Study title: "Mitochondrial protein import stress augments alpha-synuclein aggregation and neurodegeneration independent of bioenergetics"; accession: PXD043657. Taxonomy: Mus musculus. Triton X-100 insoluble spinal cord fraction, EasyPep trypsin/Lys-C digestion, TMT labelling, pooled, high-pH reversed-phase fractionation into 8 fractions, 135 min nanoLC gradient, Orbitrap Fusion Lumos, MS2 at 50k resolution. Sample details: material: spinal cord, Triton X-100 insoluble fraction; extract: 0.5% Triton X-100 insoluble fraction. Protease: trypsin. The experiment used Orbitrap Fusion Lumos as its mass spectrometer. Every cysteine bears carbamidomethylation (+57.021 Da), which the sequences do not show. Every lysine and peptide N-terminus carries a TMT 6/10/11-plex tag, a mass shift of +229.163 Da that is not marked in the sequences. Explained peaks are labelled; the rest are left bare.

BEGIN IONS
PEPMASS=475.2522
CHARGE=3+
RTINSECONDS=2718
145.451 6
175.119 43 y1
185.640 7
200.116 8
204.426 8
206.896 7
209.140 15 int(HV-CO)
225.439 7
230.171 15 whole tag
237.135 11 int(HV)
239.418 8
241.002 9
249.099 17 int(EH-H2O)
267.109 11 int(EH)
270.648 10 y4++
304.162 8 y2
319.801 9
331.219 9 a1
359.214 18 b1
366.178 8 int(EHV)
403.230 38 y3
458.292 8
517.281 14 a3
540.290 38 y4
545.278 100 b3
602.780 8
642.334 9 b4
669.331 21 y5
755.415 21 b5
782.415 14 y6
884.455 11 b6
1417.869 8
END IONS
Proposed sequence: EDAPLEHVER
Chance of being right: 0.99
Could also be: n/a
Calculated mass: 1422.7306 Da | Mass error: +2.9 ppm | Share of listed intensity explained: 82% | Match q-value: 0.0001 | From protein: Calsenilin (Kcnip3, Q9QXT8) | Protein positions: 208-217 | Order not shown by the fragments: D2-A3